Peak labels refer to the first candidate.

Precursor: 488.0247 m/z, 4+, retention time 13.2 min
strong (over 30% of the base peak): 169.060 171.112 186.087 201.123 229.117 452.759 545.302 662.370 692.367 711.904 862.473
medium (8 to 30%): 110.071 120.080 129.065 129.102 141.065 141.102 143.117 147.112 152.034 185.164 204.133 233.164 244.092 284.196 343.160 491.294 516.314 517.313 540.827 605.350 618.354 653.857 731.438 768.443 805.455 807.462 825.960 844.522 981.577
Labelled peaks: 147.112 = y1 | 618.354 = y5 | 731.438 = y6 | 844.522 = y7 | 981.577 = y8 | 491.294 = y8++ | 540.827 = y9++ | 605.350 = y10++ | 662.370 = y11++ | 711.904 = y12++ | 768.443 = y13++ | 825.960 = y14++ | 186.087 = b2 | 129.102 = y1-H2O | 653.857 = y11-NH3++ | 169.060 = b2-NH3 | 343.160 = VNE internal | 110.071 = H immonium
Match: GQIDIVNEVHIIK(+57.02)TGQK (70%); alternatively none of these (30%)
Measured neutral mass: 1948.070 Da

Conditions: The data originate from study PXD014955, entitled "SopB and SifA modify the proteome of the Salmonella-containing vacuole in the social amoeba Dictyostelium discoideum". Organisms in this study: Dictyostelium discoideum and Salmonella enterica subsp. enterica serovar Typhimurium str. 14028S. Sample details: fraction: gel slice 7. Protease for the digest: trypsin. Instrument = Q Exactive; fragmentation = HCD.